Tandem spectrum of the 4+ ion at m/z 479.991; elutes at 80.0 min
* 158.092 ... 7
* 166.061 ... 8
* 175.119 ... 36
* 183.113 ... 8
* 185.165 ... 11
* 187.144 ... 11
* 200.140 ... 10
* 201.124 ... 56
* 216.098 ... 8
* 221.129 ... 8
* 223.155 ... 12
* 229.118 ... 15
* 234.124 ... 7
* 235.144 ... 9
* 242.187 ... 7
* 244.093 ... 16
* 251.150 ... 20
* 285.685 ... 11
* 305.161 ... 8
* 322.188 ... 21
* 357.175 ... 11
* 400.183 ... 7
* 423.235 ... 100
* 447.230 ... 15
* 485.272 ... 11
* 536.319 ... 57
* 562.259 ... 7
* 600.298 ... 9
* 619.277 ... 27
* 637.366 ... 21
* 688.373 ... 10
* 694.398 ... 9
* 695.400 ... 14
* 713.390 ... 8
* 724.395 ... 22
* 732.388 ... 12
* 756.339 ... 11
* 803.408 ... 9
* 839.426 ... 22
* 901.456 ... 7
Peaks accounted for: 175.119 = y1 +R | 447.230 = y4 +GTN | 562.259 = y5 +D | 619.277 = y6 +G | 756.339 = y7 +H | 901.456 = y16(2+) | 229.118 = b2 +DL | 158.092 = y1-NH3 | 201.124 = a2
Possible identities: {"DLIHLSHTMLHGDGTNR": 0.90}
Modified residues: none
Formula: C80H129N27O26S
Intensity explained: 27%
Bond coverage: 7 of 16
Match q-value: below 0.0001
Species: Rattus norvegicus
Order taken from the database: I3-L10, G14-N16
Probable second peptide in the scan: IKNEIDSTLTFR (3+, m/z 479.60): 242.187 = b2 | 322.188 = y2 | 423.235 = y3 | 485.272 = b4 | 536.319 = y4 | 637.366 = y5 | 724.395 = y6 | 839.426 = y7

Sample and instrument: The sample was taken from Rattus norvegicus. Experimental condition: strain: Sprague-Dawley; material: liver; treatment: disulfiram; dose: 100 mg/kg body weight; medium: standard diet; time: 12 weeks. The digesting enzyme was trypsin. Fragment spectra were generated by HCD and measured on Q Exactive.